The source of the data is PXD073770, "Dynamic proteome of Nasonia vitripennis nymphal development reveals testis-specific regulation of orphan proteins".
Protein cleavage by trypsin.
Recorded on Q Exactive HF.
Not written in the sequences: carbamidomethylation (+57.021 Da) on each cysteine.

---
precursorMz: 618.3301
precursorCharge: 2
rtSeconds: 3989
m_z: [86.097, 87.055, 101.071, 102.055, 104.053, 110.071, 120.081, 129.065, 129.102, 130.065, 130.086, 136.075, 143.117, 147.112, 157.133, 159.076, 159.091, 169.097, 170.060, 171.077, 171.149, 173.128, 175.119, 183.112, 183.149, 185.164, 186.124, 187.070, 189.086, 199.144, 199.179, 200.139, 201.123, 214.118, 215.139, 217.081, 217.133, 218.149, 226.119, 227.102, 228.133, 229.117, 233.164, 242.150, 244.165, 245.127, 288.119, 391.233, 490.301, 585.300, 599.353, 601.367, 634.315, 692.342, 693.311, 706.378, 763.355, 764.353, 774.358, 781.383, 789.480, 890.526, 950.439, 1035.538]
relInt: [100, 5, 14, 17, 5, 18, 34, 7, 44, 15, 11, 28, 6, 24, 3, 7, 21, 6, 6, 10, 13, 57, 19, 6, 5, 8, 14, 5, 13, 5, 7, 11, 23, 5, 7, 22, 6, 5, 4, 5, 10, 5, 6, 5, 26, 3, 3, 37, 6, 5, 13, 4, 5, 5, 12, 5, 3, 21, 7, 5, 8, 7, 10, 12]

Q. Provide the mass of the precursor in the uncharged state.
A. By the relation M = (m/z − 1.00728) × 2, M is 1234.646 Da.

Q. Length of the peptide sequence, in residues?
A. It contains 11 residues.

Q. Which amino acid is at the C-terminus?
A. Lysine [K].

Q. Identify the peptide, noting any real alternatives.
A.
- TDETSVLVPFK (prob. 99%)

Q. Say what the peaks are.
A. 147.112 y1, 391.233 y3, 490.301 y4, 789.480 y7, 890.526 y8, 217.081 b2, 129.102 y1-H2O, 130.086 y1-NH3, 189.086 a2, 86.097 imm L/I, 102.055 imm E, 120.081 imm F

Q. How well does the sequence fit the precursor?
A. Computed m/z 618.3295, giving +0.9 ppm error.